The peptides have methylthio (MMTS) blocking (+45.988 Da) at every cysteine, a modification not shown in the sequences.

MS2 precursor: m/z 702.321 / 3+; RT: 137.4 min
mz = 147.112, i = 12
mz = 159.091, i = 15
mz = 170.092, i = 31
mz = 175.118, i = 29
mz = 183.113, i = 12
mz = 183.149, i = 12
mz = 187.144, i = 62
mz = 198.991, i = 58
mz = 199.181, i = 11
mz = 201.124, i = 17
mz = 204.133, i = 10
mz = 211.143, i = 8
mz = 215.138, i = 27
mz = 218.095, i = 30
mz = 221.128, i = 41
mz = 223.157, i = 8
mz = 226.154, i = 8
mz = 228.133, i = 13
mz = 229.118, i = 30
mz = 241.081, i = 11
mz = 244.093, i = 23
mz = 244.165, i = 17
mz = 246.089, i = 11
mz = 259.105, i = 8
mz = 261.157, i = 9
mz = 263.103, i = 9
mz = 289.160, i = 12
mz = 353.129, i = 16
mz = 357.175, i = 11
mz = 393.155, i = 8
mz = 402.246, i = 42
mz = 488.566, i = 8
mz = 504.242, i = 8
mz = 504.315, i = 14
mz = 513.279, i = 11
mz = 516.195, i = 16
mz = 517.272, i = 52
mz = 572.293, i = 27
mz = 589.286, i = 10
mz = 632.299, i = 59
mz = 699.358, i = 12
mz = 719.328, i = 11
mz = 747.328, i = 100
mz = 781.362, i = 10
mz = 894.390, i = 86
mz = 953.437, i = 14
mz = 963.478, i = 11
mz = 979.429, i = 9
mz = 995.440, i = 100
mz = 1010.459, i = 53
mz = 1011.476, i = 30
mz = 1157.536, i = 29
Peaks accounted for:
m/z 175.118: y1
m/z 187.144: internal TL-28
m/z 201.124: a2
m/z 215.138: internal TL
m/z 228.133: internal LN
m/z 229.118: b2
m/z 244.093: internal DQ
m/z 263.103: internal FD
m/z 289.160: y2
m/z 357.175: b3
m/z 402.246: y3
m/z 504.242: b4
m/z 517.272: y4
m/z 632.299: y5
m/z 747.328: y6
m/z 894.390: y7
m/z 995.440: y8
Peptide candidates:
1. LDQFNYDTLTFDDDLNR - 99%
Molecular formula: C92H133N23O34
Theoretical neutral mass: 2103.9385 Da
Matched intensity: 53%
Bonds covered: 11 of 16

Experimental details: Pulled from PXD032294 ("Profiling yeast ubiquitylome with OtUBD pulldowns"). Sample origin: Saccharomyces cerevisiae. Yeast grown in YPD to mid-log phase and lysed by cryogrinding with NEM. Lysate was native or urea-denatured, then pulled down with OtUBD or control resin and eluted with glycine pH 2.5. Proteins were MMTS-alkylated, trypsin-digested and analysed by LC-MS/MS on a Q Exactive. Conditions of this sample: material: whole cell lysate, affinity pulldown eluate; medium: YPD; time: mid-exponential phase. Cleavage enzyme: trypsin. What were the spectra measured on? Q Exactive.